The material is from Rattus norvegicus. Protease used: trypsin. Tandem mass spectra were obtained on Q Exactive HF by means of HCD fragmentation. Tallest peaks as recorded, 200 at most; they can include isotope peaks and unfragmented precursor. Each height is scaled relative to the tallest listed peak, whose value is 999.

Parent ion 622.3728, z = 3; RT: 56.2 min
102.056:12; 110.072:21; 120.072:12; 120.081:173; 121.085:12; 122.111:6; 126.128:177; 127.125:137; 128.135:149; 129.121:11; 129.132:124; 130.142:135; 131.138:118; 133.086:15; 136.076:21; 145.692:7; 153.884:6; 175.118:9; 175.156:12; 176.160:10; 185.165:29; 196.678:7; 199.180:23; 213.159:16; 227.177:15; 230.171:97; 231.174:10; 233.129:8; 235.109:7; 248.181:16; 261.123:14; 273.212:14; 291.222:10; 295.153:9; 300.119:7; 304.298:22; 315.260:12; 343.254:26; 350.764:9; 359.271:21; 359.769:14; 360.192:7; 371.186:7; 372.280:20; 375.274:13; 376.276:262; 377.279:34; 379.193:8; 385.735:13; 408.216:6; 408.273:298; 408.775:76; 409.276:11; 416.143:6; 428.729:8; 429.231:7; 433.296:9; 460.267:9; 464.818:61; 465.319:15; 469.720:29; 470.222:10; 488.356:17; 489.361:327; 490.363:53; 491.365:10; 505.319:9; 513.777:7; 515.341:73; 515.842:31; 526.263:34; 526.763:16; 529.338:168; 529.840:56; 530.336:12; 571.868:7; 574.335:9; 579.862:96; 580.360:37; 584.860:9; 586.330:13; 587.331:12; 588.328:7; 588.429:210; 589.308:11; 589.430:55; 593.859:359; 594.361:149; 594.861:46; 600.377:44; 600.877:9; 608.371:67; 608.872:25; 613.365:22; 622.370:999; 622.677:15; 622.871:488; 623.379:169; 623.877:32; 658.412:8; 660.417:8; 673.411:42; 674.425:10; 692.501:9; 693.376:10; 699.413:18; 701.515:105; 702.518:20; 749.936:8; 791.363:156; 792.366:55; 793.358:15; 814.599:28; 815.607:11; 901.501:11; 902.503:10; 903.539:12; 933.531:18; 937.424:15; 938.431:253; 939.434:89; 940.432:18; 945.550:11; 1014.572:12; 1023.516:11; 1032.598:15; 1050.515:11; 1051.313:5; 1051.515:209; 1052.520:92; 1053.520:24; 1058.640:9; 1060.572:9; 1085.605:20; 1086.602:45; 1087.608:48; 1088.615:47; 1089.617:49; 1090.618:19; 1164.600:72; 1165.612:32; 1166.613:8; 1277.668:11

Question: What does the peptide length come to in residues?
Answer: Length: 12 residues.

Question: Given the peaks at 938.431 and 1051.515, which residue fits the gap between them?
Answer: Taking the difference yields 113.084, in agreement with leucine or isoleucine (L/I), residue mass 113.084.

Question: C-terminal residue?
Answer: The residue is lysine (K).

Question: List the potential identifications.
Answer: (+229.16)-TEESDFLLLVLK(+229.16), 99%

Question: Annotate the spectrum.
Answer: 102.056: Imm-E; 120.081: Imm-F; 121.085: Imm-F isotope; 126.128: reporter ion; 127.125: reporter ion; 128.135: reporter ion; 129.132: reporter ion; 130.142: reporter ion; 131.138: reporter ion; 185.165: internal LV-CO; 199.180: internal LL-CO; 213.159: internal LV; 227.177: internal LL; 230.171: cleaved tag; 231.174: cleaved tag isotope; 376.276: y1+; 377.279: y1+ isotope; 489.361: y2+; 490.363: y2+ isotope; 491.365: y2+ 2nd isotope; 588.429: y3+; 589.308: b3+; 589.430: y3+ isotope; 622.370: parent+++; 701.515: y4+; 702.518: y4+ isotope; 791.363: b5+; 792.366: b5+ isotope; 814.599: y5+; 815.607: y5+ isotope; 938.431: b6+; 939.434: b6+ isotope; 940.432: b6+ 2nd isotope; 1023.516: a7+; 1051.515: b7+; 1052.520: b7+ isotope; 1053.520: b7+ 2nd isotope; 1164.600: b8+; 1165.612: b8+ isotope; 1166.613: b8+ 2nd isotope

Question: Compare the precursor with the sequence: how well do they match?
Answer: Theory gives m/z 622.3727; the error is then +0.1 ppm.

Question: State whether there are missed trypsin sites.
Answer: No missed sites.

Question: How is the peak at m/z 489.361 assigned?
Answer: That peak, m/z 489.361, is y2+: the last 2 residues (LK), charge 1+.

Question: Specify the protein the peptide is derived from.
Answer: RNA helicase (Dhx57, A0A0G2JZH9), residues 773 to 784.